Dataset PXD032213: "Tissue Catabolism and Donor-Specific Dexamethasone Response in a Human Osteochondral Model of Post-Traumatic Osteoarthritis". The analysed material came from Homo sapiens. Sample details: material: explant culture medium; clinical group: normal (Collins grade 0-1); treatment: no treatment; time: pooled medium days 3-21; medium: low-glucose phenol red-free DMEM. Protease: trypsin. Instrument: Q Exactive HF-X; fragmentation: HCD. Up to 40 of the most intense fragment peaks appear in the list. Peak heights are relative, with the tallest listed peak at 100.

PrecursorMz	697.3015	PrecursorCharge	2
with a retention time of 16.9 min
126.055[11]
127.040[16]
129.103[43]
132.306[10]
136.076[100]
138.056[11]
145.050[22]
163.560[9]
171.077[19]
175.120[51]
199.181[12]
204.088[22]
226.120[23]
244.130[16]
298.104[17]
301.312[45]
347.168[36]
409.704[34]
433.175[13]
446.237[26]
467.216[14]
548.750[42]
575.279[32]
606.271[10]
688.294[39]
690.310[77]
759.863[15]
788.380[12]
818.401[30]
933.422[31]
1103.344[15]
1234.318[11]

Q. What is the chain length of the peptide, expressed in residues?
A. 12 amino acid residues.

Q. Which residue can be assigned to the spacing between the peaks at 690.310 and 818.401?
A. For a gap of 128.091, the match is lysine (K), with residue mass 128.095.

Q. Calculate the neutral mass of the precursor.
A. The value is 1392.588 Da, the product of (m/z − 1.00728) and 2.

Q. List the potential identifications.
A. [Gln->pyro-Glu]-QADYDKDEVGDR (very strong, 99%)

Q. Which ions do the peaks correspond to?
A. 136.076 Y immonium, 690.310 y(6), 175.120 y(1), 548.750 y(9)(2+), 688.294 precursor-H2O(2+), 347.168 y(3), 409.704 y(7)(2+), 575.279 y(5), 933.422 y(8), 818.401 y(7), 446.237 y(4), 298.104 b(3), 244.130 internal DK, 467.216 y(8)(2+)